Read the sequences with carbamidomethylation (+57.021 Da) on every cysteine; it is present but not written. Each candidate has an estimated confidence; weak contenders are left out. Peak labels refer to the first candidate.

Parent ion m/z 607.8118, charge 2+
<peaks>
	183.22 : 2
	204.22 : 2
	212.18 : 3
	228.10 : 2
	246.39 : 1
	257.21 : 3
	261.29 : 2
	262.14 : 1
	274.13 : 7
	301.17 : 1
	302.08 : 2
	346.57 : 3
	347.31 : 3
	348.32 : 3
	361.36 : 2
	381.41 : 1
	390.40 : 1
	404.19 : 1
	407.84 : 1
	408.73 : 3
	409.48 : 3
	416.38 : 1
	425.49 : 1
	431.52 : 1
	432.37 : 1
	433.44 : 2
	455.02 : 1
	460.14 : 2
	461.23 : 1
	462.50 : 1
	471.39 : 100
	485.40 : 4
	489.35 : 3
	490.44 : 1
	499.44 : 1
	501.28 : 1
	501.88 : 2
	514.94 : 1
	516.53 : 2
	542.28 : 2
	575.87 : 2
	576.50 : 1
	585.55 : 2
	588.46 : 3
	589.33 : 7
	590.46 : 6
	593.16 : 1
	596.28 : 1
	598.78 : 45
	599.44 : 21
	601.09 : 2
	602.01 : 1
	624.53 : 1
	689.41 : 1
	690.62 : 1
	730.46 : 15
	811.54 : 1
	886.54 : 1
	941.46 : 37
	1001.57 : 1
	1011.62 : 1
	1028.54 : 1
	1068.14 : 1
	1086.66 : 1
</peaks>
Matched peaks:
y10++: 471.39
parent-H2O++: 598.78
y10: 941.46
y8: 730.46
b2: 274.13
b4: 485.40
b2-NH3: 257.21
Proposed peptides:
1) WSPNPGATSIGK: confident
PTMs: none
Chemical formula: C54H83N15O17
Calculated mass: 1213.6091 Da
Precursor error: -0.1 ppm
Share of listed intensity explained: 63%
Observed mass: 1213.609 Da
Residues the ladder does not order: W1-S2, P3-N4, P5-K12

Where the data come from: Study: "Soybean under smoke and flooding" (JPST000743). Sample details: organism: Glycine max. The digestion used trypsin. Instrument: LTQ Orbitrap. The fragment scans are low resolution (about ±0.5 m/z).